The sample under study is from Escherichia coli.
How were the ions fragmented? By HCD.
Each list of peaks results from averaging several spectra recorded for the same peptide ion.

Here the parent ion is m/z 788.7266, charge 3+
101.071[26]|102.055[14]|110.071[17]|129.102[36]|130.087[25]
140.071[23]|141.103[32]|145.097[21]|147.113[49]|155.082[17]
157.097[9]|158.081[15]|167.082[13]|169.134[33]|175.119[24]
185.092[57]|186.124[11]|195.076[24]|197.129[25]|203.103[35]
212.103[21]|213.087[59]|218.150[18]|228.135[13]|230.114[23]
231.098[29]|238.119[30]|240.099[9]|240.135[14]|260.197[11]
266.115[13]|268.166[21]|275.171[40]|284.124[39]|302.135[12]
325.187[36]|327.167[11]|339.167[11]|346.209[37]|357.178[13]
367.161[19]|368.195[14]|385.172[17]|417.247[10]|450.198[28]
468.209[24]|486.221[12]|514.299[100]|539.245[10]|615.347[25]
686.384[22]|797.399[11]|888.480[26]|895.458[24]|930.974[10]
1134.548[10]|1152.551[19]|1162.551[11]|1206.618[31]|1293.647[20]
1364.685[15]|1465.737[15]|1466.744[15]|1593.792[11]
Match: ETATTAPVQTASPAQTTATPAAGAK, carrying a sodium ion in place of a proton (+21.982 Da) at an undetermined site
How sure: strong, 90%
Organism: Escherichia coli
Peak identities:
b2-H2O	213.09
b3-H2O	284.12
internal PVQ	325.19
a2	203.10
y13	1206.62
b2	231.10
imm Q	101.07
y19^2	895.46
internal APV	268.17
y14	1293.65
b4-H2O	385.17
y16 M+1	1466.74
y15	1364.69
y16	1465.74
y2	240.14
y4	368.20
a1	102.06
internal TASP	357.18
b5-H2O	486.22
b3	302.14
y17^2	797.40
y17	1593.79
internal ASPA	327.17
y20^2	930.97